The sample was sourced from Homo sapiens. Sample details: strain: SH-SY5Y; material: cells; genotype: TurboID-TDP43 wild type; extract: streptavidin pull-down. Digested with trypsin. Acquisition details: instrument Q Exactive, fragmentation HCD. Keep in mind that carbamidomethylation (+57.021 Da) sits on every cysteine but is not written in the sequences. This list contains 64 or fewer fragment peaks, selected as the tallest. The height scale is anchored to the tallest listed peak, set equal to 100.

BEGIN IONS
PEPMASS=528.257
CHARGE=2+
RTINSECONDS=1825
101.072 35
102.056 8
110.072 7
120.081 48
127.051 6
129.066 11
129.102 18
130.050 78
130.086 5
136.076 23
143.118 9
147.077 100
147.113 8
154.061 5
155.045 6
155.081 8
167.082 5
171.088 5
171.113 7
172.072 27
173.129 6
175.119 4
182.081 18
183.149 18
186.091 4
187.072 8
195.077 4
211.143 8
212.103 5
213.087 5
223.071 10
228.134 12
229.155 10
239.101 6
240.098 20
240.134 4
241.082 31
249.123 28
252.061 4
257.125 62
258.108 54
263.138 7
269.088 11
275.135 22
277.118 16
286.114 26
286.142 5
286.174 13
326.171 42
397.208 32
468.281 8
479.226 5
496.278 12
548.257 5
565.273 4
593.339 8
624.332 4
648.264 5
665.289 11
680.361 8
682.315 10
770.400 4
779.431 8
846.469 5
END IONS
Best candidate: NGNPLDAVQQ
Certainty: 99%
Modified residues: none
Theoretical neutral mass: 1054.5043 Da
Intensity explained: 56%
Bond coverage: 5 of 9
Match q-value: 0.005
From protein: Streptavidin (P22629)
Position in protein: 174-183
Order not fixed by the main ion series: N1-G2, P4-A7
What each peak is:
y1 147.077
y2 275.135
y7 770.400
b2 172.072
b3 286.114
b7 682.315
y1-H2O 129.066
y1-NH3 130.050
y2-H2O 257.125
y2-NH3 258.108
b2-H2O 154.061
b2-NH3 155.045
b3-NH3 269.088
b5-NH3 479.226
b7-NH3 665.289
DAV internal 286.142
PLD internal 326.171
PLDA internal 397.208
PLDAV internal 496.278
PLDAVQ internal 624.332
imm. Q 101.072